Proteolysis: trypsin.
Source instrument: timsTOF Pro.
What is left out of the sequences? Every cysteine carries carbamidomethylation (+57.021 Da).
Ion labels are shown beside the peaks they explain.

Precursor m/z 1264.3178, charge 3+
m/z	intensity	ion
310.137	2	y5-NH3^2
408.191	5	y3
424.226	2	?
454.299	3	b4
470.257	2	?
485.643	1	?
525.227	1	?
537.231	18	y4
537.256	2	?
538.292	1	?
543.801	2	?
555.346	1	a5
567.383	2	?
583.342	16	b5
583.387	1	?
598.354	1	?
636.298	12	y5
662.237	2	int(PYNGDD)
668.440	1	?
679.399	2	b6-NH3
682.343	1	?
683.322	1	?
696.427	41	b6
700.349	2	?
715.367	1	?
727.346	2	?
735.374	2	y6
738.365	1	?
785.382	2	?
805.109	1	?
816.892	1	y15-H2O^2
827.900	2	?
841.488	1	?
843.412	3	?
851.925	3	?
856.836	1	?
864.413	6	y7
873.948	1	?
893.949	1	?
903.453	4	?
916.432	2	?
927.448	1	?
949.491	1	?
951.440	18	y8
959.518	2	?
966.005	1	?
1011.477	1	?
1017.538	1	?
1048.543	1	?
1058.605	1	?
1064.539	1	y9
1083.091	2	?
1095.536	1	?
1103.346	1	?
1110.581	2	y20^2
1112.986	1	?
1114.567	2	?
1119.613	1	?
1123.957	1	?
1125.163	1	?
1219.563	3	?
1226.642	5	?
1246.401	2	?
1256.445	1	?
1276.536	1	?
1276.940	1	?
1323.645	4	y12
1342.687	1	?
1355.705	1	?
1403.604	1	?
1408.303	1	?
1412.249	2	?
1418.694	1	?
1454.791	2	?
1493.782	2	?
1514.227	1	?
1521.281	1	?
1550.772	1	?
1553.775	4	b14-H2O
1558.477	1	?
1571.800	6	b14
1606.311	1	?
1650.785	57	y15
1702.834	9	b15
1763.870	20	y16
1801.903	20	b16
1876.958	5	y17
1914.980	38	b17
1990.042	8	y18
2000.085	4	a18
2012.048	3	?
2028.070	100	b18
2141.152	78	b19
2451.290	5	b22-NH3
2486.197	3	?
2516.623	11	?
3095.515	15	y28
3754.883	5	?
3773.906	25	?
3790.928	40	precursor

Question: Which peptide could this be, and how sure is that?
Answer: VQILELPYNGDDITMVLILPTEGTTLSEVVENM(+15.99)K [99%]

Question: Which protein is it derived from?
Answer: Antithrombin-III (A0A8C2AQ65, Cyprinus carpio), residues 305 to 338; the same sequence is also encoded elsewhere (other genes: 1).

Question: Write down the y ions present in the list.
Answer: y3, y4, y5, y6, y7, y8, y9, y12, y15, y16, y17, y18, y20 and y28.

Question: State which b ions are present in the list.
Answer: b4, b5, b6, b14, b15, b16, b17, b18 and b19.